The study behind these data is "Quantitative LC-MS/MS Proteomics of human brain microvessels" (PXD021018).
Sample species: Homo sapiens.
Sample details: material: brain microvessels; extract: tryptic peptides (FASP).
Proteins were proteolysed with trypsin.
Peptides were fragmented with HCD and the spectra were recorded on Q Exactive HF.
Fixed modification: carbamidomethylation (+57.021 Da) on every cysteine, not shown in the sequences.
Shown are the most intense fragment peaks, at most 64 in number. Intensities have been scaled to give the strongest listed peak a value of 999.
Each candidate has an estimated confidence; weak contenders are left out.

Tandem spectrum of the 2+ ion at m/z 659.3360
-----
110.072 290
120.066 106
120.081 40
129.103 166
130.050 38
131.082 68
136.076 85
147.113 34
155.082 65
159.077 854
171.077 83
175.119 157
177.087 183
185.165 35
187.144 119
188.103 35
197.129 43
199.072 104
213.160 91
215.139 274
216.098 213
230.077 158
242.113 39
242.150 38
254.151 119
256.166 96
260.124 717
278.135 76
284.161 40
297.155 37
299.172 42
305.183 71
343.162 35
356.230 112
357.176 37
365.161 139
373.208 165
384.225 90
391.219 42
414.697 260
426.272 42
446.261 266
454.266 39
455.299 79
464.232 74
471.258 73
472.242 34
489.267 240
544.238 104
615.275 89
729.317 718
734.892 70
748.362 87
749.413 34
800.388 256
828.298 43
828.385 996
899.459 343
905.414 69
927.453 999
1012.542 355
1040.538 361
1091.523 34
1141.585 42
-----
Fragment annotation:
120.066 → y(1)
159.077 → y(2)-H2O
177.087 → y(2)
185.165 → VL-CO internal
187.144 → LT-CO internal
197.129 → LT-H2O internal
213.160 → VL internal
215.139 → LT internal
260.124 → y(3)-H2O
278.135 → y(3)
365.161 → b(6)^2
373.208 → y(4)-H2O
384.225 → ANVV internal
391.219 → y(4)
414.697 → b(7)^2
426.272 → NVVL internal
464.232 → b(8)^2
544.238 → b(4)
615.275 → b(5)
729.317 → b(6)
800.388 → a(7)
828.385 → b(7)
899.459 → a(8)
927.453 → b(8)
1012.542 → a(9)
1040.538 → b(9)
1141.585 → b(10)
Candidate: REEEANVVLTGT (confidence 99%)
Modified residues: none
Chemical formula: C54H92N16O22
Calculated mass: 1316.6572 Da
Mass error: +0.2 ppm
Matched intensity: 70%
Bond coverage: 8 of 11
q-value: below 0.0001
Protein: Agrin (AGRN, O00468)
Residues: 39-50
Observed mass: 1316.657 Da